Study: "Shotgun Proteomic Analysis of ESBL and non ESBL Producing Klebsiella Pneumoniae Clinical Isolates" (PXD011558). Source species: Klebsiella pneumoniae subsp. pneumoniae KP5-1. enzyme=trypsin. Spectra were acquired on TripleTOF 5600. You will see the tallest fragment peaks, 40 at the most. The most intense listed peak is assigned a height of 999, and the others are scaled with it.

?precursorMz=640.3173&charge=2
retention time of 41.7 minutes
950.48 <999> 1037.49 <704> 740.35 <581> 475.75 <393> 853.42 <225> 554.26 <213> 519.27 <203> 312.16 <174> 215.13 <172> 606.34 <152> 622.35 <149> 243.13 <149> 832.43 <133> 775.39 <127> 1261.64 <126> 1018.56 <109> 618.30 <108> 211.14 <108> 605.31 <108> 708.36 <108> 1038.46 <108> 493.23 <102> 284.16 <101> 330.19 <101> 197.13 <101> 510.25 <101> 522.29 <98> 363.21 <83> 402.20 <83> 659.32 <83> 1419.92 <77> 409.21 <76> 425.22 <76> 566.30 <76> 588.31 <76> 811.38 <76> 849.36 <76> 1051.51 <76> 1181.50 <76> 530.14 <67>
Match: ELSPLWEMFK (99%)
PTMs: none | Calculated monoisotopic mass: 1278.6318 Da | Mass error: -9.2 ppm | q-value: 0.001 | Order not fixed by the main ion series: E1-L2, M8-K10
Fragment annotation:
y3	425.22
y4	554.26
y5	740.35
y6	853.42
y7	950.48
y7²⁺	475.75
y8	1037.49
y8²⁺	519.27
b2	243.13
y8-H2O²⁺	510.25
b3-H2O	312.16
b4-H2O	409.21
b5-H2O	522.29
b6-H2O	708.36
a2	215.13
int PL	211.14